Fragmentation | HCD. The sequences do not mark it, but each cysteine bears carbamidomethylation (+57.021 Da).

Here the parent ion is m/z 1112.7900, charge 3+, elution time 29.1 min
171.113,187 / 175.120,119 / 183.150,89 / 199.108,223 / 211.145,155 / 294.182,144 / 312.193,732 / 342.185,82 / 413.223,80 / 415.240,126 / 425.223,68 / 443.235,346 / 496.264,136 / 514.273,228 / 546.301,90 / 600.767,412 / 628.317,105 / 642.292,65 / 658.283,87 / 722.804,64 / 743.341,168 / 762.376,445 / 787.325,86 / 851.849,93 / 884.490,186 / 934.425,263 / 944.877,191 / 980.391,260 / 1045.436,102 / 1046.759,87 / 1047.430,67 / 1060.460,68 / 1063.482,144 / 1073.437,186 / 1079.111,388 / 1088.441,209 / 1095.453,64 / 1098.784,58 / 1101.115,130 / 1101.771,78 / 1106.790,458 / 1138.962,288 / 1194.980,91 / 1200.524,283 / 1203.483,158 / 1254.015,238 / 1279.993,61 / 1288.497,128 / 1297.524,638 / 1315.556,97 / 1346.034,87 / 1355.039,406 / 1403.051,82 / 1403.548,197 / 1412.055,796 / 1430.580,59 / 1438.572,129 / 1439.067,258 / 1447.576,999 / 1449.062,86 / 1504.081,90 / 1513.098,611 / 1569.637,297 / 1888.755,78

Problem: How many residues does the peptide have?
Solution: It has 30 residues.

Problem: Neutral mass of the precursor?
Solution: It comes to 3335.348 Da, via (m/z − 1.00728) × 3.

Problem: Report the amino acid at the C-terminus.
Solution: The residue is arginine (R).

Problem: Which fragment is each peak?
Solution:
1447.58: y26(2+)
1412.06: y25(2+)
312.19: b3
1297.52: y23(2+)
1513.10: y27(2+)
1106.79: parent-H2O(3+)
762.38: y6
600.77: y10(2+)
1355.04: y24(2+)
1079.11: y29(3+)
443.24: b4
1569.64: y28(2+)
1138.96: y20(2+)
1200.52: y10
934.43: y8
980.39: y17(2+)
1439.07: y26-NH3(2+)
1254.02: y22(2+)
514.27: b5
199.11: b2
1088.44: y19(2+)
1403.55: y25-NH3(2+)
944.88: y16(2+)
171.11: a2
743.34: b7
1203.48: y21(2+)
211.15: internal PL
294.18: b3-H2O
1063.48: y9
496.26: b5-H2O
1438.57: y26-H2O(2+)
415.24: a4
175.12: y1
628.32: b6
1315.56: y11
851.85: y14(2+)
1194.98: y21-NH3(2+)
546.30: y4
1504.08: y27-H2O(2+)
183.15: internal PL-CO
1346.03: y24-H2O(2+)
1046.76: y28(3+)
658.28: y11(2+)
787.33: y13(2+)
1403.05: y25-H2O(2+)
342.19: internal PLM
413.22: internal PLMA
1888.76: y16
1060.46: b10
425.22: b4-H2O
642.29: internal PLMAND
722.80: y12(2+)

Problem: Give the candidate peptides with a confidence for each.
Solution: TPLMANDSTETSEAGEEEEDHEGDSENKER
Probability correct: 99%